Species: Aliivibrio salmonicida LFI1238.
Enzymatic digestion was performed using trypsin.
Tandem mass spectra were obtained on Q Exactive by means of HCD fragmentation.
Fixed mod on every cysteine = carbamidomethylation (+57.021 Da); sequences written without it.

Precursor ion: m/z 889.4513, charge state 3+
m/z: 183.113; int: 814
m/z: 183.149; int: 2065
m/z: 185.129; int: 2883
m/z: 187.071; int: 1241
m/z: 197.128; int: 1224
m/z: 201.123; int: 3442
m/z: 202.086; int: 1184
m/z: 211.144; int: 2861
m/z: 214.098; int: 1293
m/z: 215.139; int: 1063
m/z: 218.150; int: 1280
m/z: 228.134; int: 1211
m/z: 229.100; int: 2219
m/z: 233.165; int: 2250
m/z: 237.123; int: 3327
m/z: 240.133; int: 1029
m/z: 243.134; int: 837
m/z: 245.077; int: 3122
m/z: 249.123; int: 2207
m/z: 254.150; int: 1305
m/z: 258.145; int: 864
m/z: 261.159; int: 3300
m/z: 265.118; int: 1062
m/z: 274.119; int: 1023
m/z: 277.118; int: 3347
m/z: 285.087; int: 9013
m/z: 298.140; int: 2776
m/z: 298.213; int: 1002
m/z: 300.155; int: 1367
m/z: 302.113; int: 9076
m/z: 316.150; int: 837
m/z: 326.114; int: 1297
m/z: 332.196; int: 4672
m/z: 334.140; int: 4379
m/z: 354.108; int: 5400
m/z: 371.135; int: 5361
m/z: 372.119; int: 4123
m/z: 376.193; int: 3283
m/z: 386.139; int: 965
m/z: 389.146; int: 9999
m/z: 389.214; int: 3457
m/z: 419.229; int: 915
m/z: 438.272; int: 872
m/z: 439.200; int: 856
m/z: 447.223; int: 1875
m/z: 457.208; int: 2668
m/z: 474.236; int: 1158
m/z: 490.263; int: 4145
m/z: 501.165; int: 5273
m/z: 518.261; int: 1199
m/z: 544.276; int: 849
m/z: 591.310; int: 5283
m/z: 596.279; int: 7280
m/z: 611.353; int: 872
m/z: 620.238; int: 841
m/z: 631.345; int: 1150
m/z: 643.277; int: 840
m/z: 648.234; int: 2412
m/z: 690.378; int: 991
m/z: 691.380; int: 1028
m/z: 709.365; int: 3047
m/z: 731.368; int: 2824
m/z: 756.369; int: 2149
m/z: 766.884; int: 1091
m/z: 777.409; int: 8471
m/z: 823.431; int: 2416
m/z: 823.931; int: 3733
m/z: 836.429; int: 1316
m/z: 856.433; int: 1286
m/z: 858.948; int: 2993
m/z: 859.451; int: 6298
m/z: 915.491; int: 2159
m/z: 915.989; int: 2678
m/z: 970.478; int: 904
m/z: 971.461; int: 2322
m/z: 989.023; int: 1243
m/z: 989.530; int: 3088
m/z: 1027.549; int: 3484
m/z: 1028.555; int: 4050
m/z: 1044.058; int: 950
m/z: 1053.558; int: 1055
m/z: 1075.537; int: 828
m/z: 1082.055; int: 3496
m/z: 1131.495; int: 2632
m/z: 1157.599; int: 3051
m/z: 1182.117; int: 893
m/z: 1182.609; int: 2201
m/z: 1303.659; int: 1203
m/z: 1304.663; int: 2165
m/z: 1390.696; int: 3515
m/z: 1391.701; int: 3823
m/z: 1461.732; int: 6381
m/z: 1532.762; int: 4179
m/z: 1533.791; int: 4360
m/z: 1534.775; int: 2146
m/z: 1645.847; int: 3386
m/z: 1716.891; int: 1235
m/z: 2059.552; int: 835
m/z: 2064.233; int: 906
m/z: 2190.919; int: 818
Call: unidentified
Measured neutral mass: 2665.332 Da
A peptide near this m/z would explain some peaks: WDSLGEFLALAASFEHLSVTTGNAK, charge 3, m/z 888.78; its peaks: y2 = 218.150, b2 = 302.113, y3 = 332.196, b3 = 389.146, y4 = 389.214, y5 = 490.263, y6 = 591.310, y7 = 690.378, y8 = 777.409, y10 = 1027.549, y12 = 1303.659, y13 = 1390.696, y14 = 1461.732, y15 = 1532.762, y16 = 1645.847, y17 = 1716.891